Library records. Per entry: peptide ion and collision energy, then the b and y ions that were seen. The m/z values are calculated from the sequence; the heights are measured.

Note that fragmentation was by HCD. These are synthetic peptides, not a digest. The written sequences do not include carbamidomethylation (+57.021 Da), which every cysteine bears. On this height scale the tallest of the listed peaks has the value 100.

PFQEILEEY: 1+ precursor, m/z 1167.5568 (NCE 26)
245.128	5	b2
373.187	41	b3
440.166	1	y3
502.230	100	b4
553.250	2	y4
615.314	98	b5
666.334	2	y5
728.398	55	b6
795.377	2	y6
857.440	41	b7
923.436	3	y7
986.483	35	b8

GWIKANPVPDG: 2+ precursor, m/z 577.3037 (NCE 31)
191.066	2	y2
244.108	9	b2
288.119	100	y3
357.192	3	b3
384.214	4	b7++
556.324	4	b5
670.367	28	b6
767.420	2	b7
797.415	1	y8
866.488	25	b8
910.499	2	y9

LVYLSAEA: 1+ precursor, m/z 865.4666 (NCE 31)
213.160	64	b2
219.098	8	y2
290.135	6	y3
376.223	100	b3
377.167	7	y4
489.307	6	b4
490.251	4	y5
576.339	6	b5
647.376	4	b6
653.314	3	y6

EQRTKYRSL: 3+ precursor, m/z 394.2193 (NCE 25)
132.102	11	y1
219.134	3	y2
269.653	5	y4++
333.700	3	y5++
375.235	19	y3
384.224	6	y6++
414.210	3	b3
462.275	32	y7++
481.762	3	b7++
525.278	47	b8++
526.304	45	y8++
538.298	100	y4
643.352	2	b5
666.393	6	y5

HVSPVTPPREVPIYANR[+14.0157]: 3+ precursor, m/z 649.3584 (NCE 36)
189.135	10	y1
237.135	31	b2
324.167	3	b3
663.370	10	y11++
705.399	2	b13++
713.894	3	y12++
747.415	5	y6
763.428	2	y13++
811.954	30	y14++
846.483	9	y7
855.470	100	y15++
905.005	29	y16++
975.526	1	y8

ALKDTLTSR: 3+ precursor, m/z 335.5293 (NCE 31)
175.119	26	y1
182.103	2	y3++
185.128	8	b2
262.151	42	y2
313.223	2	b3
363.199	100	y3
372.219	7	b7++
410.730	5	y7++
428.250	9	b4
476.283	6	y4
529.298	21	b5
577.330	6	y5
692.357	13	y6

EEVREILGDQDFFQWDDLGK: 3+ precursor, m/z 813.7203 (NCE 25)
147.113	5	y1
204.134	31	y2
259.092	6	b2
317.218	12	y3
358.161	2	b3
378.698	3	b6++
431.209	10	y7++
432.245	15	y4
435.240	3	b7++
463.751	1	b8++
504.743	19	y8++
514.262	5	b4
521.264	4	b9++
547.272	33	y5
578.277	13	y9++
585.293	8	b10++
635.791	2	y10++
642.807	43	b11++
643.305	28	b5
699.820	6	y11++
716.341	25	b12++
733.352	100	y6
756.389	35	b6
785.844	6	y13++
789.875	12	b13++
842.386	9	y14++
853.905	9	b14++
861.410	69	y7
869.473	59	b7
926.494	13	b8
946.944	6	b15++
1004.458	1	b16++
1008.479	89	y8
1041.521	24	b9
1061.971	5	b17++
1091.034	4	y18++
1118.513	3	b18++
1147.024	2	b19++
1155.547	30	y9
1169.580	11	b10
1270.574	23	y10
1284.607	36	b11
1398.632	2	y11
1431.675	17	b12
1570.681	5	y13
1578.743	8	b13
1706.802	2	b14

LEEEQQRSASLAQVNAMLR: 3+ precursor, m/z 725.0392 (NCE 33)
175.119	59	y1
243.134	84	b2
288.203	11	y2
372.177	13	b3
419.243	9	y3
490.281	10	y4
536.257	8	b9++
604.324	100	y5
703.392	97	y6
785.397	8	b14++
831.451	73	y7
836.949	11	y15++
901.471	46	y16++
902.488	87	y8
965.992	98	y17++
1015.572	11	y9
1030.513	30	y18++
1102.604	12	y10
1158.539	30	b10
1173.641	10	y11
1342.660	11	b12

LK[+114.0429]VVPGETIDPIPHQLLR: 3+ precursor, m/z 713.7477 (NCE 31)
175.119	7	y1
288.203	2	y2
333.706	7	y5++
356.229	16	b2
382.232	44	y6++
401.287	3	y3
419.245	2	b7++
438.774	1	y7++
455.298	23	b3
469.769	3	b8++
487.301	14	y8++
529.346	8	y4
544.814	6	y9++
554.366	34	b4
583.824	2	b10++
601.356	1	y10++
632.351	3	b11++
651.880	2	y11++
666.405	6	y5
708.440	4	b6
716.401	1	y12++
744.912	3	y13++
763.457	100	y6
793.438	58	y14++
837.483	12	b7
842.973	15	y15++
876.541	4	y7
892.507	3	y16++
938.531	12	b8
973.594	71	y8
1051.615	3	b9
1088.621	26	y9
1166.642	8	b10
1201.705	4	y10
1302.753	2	y11
1376.778	1	b12
1488.817	1	y13
1585.870	2	y14

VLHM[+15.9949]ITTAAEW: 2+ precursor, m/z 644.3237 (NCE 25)
205.097	67	y1
334.140	13	y2
442.239	10	b8++
477.758	16	b9++
542.279	12	b10++
610.338	12	b5
711.386	15	b6
883.471	34	b8
954.508	69	b9
1083.550	100	b10